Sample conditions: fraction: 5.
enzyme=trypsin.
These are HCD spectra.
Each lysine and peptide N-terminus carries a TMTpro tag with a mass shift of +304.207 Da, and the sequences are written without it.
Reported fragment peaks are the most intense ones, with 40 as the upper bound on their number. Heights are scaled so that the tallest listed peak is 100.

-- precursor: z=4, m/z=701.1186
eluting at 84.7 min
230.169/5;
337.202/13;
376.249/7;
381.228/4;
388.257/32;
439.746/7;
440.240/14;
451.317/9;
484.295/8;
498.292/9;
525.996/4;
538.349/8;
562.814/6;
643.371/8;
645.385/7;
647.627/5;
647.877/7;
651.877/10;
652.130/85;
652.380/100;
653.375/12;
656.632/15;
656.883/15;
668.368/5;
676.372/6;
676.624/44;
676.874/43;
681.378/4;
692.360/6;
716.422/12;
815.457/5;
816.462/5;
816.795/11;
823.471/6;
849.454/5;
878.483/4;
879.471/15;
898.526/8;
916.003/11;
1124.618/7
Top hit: unknown